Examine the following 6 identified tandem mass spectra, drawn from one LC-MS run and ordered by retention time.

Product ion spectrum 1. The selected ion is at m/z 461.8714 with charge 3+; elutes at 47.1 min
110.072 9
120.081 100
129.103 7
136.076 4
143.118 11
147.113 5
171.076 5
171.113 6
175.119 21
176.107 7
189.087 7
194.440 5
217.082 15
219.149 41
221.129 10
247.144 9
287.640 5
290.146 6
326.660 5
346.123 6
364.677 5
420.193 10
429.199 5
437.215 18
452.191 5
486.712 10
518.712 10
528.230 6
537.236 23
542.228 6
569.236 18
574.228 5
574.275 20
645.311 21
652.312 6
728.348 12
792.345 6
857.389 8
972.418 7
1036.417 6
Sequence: VFTDEM[Oxidation]AHFDR
Chance of being right: 0.99
Bond coverage: 8 of 10
Organism: Homo sapiens
Neutral mass: 1382.592 Da
Peak annotations:
110.072	H immonium
120.081	F immonium
175.119	y1
189.087	internal TD-CO
217.082	internal TD
219.149	a2
247.144	b2
287.640	y4++
290.146	y2
346.123	internal TDE
437.215	y3
452.191	y7-H2O++
486.712	y8-CH4SO++
518.712	y8++
537.236	y9-CH4SO++
569.236	y9++
574.275	y4
645.311	y5
728.348	y6-CH4SO
792.345	y6
857.389	y7-CH4SO
972.418	y8-CH4SO
1036.417	y8

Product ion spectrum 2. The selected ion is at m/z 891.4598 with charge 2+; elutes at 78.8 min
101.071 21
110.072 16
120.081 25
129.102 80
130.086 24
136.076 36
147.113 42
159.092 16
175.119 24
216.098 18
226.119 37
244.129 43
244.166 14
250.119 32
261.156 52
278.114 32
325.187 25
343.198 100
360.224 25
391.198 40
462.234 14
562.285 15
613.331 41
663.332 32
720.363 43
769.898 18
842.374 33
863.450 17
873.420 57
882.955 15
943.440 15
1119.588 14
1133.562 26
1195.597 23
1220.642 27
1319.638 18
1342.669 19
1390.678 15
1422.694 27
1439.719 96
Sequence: KDVPFGFQTVTSDVNK
Chance of being right: 0.99
Bond coverage: 10 of 15
Organism: Homo sapiens
Neutral mass: 1780.905 Da
Peak annotations:
101.071	Q immonium
120.081	F immonium
129.102	y1-H2O
130.086	y1-NH3
147.113	y1
226.119	b2-H2O
244.129	b2
261.156	y2
325.187	b3-H2O
343.198	b3
360.224	y3
562.285	y5
663.332	y6
720.363	y13++
769.898	y14++
863.450	y8
1119.588	b10
1195.597	y11
1220.642	b11
1342.669	y12
1422.694	b13
1439.719	y13

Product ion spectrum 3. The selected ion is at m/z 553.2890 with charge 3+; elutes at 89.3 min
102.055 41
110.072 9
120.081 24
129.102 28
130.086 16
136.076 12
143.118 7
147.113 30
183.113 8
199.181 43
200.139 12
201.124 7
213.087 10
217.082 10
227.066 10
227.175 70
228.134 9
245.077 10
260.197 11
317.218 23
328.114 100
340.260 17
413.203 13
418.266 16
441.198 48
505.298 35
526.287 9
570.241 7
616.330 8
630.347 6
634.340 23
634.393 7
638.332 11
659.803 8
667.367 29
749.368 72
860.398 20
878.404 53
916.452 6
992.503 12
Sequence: ILLPDDIEDESTGLK
Chance of being right: 0.99
Bond coverage: 11 of 14
Organism: Homo sapiens
Neutral mass: 1656.845 Da
Peak annotations:
102.055	E immonium
129.102	y1-H2O
130.086	y1-NH3
147.113	y1
199.181	a2
201.124	y4-NH3++
213.087	internal PD
217.082	internal ES
227.066	internal ED-H2O
227.175	b2
245.077	internal ED
260.197	y2
317.218	y3
328.114	internal PDD
340.260	b3
418.266	y4
441.198	internal LPDD
505.298	y5
570.241	internal PDDIE
616.330	y6-H2O
634.340	y6
659.803	y12++
667.367	b6
749.368	y7
860.398	y8-H2O
878.404	y8

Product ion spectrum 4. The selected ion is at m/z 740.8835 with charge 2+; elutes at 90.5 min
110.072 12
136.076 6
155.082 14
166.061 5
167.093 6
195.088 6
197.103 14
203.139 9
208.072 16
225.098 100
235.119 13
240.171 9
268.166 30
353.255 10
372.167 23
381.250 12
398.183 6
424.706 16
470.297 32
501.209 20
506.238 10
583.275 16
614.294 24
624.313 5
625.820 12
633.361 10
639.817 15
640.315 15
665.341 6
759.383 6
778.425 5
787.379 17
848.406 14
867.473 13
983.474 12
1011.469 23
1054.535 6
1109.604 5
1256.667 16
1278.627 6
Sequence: SHFELPHYPGLLA
Chance of being right: 0.99
Bond coverage: 8 of 12
Organism: Homo sapiens
Neutral mass: 1479.752 Da
Peak annotations:
110.072	H immonium
136.076	Y immonium
155.082	internal PG
197.103	a2
203.139	y2
225.098	b2
235.119	internal PH
268.166	internal PGL
372.167	b3
381.250	internal PGLL
398.183	internal PHY
424.706	b7++
470.297	y5
501.209	b4
506.238	b8++
583.275	b10++
614.294	b5
633.361	y6
639.817	b11++
640.315	b11++ isotope
665.341	internal PHYPGL
848.406	b7
867.473	y8
983.474	a8
1011.469	b8
1109.604	y10
1256.667	y11
1278.627	b11

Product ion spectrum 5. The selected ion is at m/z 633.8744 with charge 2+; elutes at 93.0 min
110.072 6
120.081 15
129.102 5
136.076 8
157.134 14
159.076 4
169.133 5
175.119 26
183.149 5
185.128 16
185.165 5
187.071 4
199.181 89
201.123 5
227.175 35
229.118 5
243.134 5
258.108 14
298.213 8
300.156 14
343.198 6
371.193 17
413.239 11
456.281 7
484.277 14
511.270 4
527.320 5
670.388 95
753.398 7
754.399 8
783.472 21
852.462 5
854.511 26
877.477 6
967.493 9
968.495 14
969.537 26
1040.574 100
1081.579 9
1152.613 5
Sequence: LIADALPVLADR
Chance of being right: 0.99
Bond coverage: 6 of 11
Organism: Homo sapiens
Neutral mass: 1265.734 Da
Peak annotations:
157.134	internal IA-CO
159.076	internal AD-CO
175.119	y1
185.128	internal IA
187.071	internal AD
199.181	a2
227.175	b2
258.108	internal ADA
298.213	b3
300.156	internal IAD
371.193	internal IADA
413.239	b4
456.281	a5
484.277	b5
670.388	y6
783.472	y7
854.511	y8
969.537	y9
1040.574	y10

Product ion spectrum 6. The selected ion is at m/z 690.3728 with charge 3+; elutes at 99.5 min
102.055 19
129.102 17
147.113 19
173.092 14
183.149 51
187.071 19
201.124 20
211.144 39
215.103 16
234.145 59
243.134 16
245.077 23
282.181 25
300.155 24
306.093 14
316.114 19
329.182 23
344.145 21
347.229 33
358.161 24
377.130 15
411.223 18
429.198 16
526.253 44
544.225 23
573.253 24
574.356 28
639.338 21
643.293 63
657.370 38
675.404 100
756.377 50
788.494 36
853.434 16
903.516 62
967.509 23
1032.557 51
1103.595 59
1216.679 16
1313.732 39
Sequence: ADLEDVLPLAEDITNILSK
Chance of being right: 0.99
Bond coverage: 16 of 18
Organism: Homo sapiens
Neutral mass: 2068.097 Da
Peak annotations:
102.055	E immonium
129.102	y1-H2O
147.113	y1
183.149	internal LP-CO
187.071	b2
201.124	internal LS
211.144	internal LP
215.103	internal DV
234.145	y2
243.134	internal LE
245.077	internal ED
282.181	internal PLA
300.155	b3
316.114	internal AED
329.182	internal ITN
344.145	internal EDV
347.229	y3
358.161	internal DLE
411.223	internal PLAE
429.198	b4
526.253	internal PLAED
544.225	b5
574.356	y5
639.338	internal PLAEDI
643.293	b6
657.370	y12++
675.404	y6
756.377	b7
788.494	y7
853.434	b8
903.516	y8
1032.557	y9
1103.595	y10
1216.679	y11
1313.732	y12

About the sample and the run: The sample under study is from Homo sapiens. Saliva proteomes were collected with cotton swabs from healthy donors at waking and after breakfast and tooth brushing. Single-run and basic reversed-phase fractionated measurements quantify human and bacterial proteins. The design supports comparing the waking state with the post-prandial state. Recorded for this sample: material: saliva; clinical group: healthy; fraction: 2. Dissociation method: HCD.